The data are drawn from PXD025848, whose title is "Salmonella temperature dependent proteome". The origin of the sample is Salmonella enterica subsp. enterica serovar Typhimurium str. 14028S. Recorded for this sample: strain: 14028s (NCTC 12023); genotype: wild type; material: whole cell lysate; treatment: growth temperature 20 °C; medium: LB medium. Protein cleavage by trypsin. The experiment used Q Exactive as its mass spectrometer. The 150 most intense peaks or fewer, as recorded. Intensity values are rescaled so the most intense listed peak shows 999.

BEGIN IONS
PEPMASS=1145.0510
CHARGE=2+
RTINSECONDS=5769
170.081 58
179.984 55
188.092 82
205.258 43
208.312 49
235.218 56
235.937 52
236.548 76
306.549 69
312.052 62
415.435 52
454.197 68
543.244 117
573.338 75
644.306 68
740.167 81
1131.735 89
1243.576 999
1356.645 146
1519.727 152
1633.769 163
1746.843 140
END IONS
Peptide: EGADVAINYLPAEEEDAQQVK, 90%
Formula: C98H153N25O38
Calculated mass: 2288.0808 Da
Precursor error: +2.9 ppm
Share of listed intensity explained: 68%
Observed mass: 2288.087 Da
Residues the ladder does not order: E1-A6, P11-D16, A17-K21
Labelled peaks: y11 1243.58, y14 1633.77, y13 1519.73, y12 1356.65, y15 1746.84, b6 543.24, y5 573.34, b5-H2O 454.20